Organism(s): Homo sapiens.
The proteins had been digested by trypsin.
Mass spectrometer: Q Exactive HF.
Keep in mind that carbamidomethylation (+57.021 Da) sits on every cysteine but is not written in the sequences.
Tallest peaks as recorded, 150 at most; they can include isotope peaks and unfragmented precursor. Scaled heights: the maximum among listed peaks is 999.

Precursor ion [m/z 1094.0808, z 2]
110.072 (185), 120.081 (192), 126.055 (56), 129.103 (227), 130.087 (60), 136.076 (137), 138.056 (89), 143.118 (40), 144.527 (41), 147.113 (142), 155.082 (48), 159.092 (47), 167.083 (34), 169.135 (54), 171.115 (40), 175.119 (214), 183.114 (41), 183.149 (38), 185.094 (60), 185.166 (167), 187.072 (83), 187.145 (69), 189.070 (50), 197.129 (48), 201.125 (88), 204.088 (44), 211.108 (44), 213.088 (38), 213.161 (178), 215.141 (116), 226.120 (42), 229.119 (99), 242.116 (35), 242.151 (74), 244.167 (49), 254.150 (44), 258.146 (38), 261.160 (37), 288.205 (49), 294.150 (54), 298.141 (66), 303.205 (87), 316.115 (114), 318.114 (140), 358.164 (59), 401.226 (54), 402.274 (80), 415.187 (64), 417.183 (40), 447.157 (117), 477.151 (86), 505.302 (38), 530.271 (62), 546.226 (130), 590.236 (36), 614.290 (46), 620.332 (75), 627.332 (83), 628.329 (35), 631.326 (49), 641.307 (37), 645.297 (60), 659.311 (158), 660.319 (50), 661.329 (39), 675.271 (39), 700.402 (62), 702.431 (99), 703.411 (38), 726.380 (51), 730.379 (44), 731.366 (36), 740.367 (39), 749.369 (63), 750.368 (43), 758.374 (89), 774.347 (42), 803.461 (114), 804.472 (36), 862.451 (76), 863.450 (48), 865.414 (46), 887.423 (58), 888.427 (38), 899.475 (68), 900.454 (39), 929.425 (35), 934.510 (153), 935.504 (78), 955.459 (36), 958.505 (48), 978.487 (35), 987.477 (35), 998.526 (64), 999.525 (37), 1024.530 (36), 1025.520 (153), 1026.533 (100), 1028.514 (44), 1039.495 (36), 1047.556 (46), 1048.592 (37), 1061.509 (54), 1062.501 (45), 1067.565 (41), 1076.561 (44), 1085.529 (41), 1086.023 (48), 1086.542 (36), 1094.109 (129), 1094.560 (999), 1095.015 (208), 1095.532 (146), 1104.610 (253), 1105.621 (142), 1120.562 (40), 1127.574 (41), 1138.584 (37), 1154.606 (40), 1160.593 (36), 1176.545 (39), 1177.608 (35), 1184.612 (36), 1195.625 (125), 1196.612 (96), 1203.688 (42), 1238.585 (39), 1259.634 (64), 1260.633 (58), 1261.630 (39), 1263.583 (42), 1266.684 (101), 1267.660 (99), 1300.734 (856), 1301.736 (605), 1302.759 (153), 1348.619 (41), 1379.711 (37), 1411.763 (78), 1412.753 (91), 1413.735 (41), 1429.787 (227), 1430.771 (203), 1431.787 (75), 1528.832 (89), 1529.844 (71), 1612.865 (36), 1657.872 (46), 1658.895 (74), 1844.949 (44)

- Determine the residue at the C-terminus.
  Lysine, i.e. K.

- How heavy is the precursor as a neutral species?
  Evaluating 2 × (m/z − 1.00728) gives 2186.147 Da.

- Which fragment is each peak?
  147.113 y1, 303.205 y3, 402.274 y4, 702.431 y8, 803.461 y9, 934.510 y10, 1104.610 y12, 1203.688 y13, 1300.734 y14, 1429.787 y15, 1528.832 y16, 1657.872 y17, 213.161 b2, 401.226 b4, 530.271 b5, 659.311 b6, 758.374 b7, 887.423 b8, 129.103 y1-H2O, 130.087 y1-NH3, 1411.763 y15-H2O, 1412.753 y15-NH3, 641.307 b6-H2O, 740.367 b7-H2O, 185.166 a2, 730.379 a7, 254.150 int(PVG), 316.115 int(GEE), 318.114 int(MGE), 358.164 int(EEV), 415.187 int(GEEV), 447.157 int(MGEE), 660.319 b6 iso1, 888.427 b8 iso1, 1105.621 y12 iso1, 1301.736 y14 iso1, 1529.844 y16 iso1

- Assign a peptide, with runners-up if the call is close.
  VIMGEEVEPVGLMTGSGVVGVK
Confidence: confident, 99%
Runners-up: none close

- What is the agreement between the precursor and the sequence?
  Computed m/z 1094.0736, giving +6.6 ppm error.

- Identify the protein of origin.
  Multifunctional protein CAD (CAD, P27708), residues 1241 to 1262.